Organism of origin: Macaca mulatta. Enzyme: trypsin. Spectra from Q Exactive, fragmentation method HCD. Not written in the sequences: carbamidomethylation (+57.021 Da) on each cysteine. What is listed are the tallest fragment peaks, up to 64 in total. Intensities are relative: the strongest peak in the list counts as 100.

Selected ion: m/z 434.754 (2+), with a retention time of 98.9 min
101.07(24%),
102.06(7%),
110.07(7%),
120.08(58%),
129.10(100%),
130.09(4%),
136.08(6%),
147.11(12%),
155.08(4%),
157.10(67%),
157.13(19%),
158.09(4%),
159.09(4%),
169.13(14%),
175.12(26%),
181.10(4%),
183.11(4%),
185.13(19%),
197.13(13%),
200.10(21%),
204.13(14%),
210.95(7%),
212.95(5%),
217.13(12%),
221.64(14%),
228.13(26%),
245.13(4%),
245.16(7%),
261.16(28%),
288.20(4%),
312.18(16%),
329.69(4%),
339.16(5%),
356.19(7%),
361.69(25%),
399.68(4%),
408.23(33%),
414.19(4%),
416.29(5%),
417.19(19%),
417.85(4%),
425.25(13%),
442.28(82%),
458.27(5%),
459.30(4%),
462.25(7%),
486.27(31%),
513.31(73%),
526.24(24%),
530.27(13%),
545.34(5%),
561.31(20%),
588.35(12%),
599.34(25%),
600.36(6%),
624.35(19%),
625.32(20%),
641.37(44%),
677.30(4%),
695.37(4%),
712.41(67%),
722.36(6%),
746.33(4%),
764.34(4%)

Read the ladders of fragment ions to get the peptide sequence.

The 2+ precursor at m/z 434.754 corresponds to a neutral mass of 867.493 Da.

y fragments, read from the C-terminus, starting with one water and one proton (19.018):
y1 175.12: +156.10 = R
y2 288.20: +113.08 = L/I
y4 442.28: +154.08 = possibly G + P
y5 513.31: +71.03 = A
y6 641.37: +128.06 = Q
y7 712.41: +71.04 = A
Last y ion to MH+: 156.09 = possibly R, or G + V

Reading the b ions from the N-terminus, with a proton (1.007) as the start:
b 157.10: +156.09 = possibly R, or G + V
b 228.13: +71.03 = A
b 356.19: +128.06 = Q

Partial sequence: {156.09}AQA{154.08}LR. L = Leu or Ile.

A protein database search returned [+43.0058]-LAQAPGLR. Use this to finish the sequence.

Gap 156.09 -> [+43.0058]-L (156.090)
Gap 154.08 -> PG (154.074)
Peptide mass: 867.493 Da (calculated).

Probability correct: 90%
Interpreted peaks:
| m/z | ion |
|---|---|
| 129.10 | a1 |
| 442.28 | y4 |
| 513.31 | y5 |
| 157.10 | b1 |
| 712.41 | y7 |
| 641.37 | y6 |
| 175.12 | y1 |
| 228.13 | b2 |
| 101.07 | immonium Q |
| 200.10 | int. AQ |
| 624.35 | y6-NH3 |
| 221.64 | y4^2 |
| 425.25 | y4-NH3 |
| 356.19 | b3 |
| 339.16 | b3-NH3 |
| 288.20 | y2 |
| 158.09 | y1-NH3 |
| 155.08 | int. PG |